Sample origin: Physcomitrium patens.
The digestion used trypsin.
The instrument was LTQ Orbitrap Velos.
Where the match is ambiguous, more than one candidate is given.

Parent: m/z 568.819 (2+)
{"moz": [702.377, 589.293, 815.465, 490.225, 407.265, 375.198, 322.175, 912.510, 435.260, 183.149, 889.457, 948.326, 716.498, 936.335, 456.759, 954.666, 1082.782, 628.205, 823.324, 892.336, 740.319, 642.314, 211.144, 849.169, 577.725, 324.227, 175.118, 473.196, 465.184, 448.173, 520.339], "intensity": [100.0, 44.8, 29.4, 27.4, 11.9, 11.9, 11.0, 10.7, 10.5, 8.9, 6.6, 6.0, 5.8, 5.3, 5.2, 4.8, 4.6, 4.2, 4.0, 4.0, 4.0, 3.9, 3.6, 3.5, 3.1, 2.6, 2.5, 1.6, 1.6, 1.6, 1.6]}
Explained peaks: 175.12 is y1 +R; 375.20 is y3 +AE; 490.23 is y4 +D; 589.29 is y5 +V; 702.38 is y6 +L; 815.47 is y7 +I; 912.51 is y8 +P; 456.76 is y8 2+; 322.18 is b3 +[-17.0265]-QLP; 435.26 is b4 +I; 473.20 is y4-NH3; 407.27 is a4; 183.15 is internal LP-CO; 211.14 is internal LP; 324.23 is internal LPI
Rank 1: [-17.0265]-QLPILVDAER - high
Elemental formula: C51H85N13O16 | Theoretical neutral mass: 1135.6237 Da | Backbone bonds with an ion: 7 of 9 | Protein match: Carbohydrate kinase PfkB domain-containing protein (LOC112293517, A0A7I4B7S4) | Residues: 334-343 | Protein's organism: Physcomitrium patens | Measured neutral mass: 1135.623 Da